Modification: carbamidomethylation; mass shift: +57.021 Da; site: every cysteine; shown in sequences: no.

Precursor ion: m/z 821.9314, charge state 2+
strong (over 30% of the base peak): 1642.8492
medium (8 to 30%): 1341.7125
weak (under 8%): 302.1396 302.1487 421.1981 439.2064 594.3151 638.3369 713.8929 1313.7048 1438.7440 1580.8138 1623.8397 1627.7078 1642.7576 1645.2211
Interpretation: TDFRFPQIKAHPW (0.90)
Bond coverage: 5 of 12
Observed mass: 1641.848 Da
Ions assigned: 302.1487 y2 | 421.1981 y3-H2O | 439.2064 y3 | 594.3151 b10-NH3++ | 638.3369 y5 | 713.8929 y11++ | 1313.7048 a11 | 1341.7125 b11 | 1438.7440 b12 | 1642.8492 precursor

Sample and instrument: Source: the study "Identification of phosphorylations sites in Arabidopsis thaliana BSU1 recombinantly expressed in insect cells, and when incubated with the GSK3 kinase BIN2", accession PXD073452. The sample is from Arabidopsis thaliana. Proteolysis was carried out with chymotrypsin.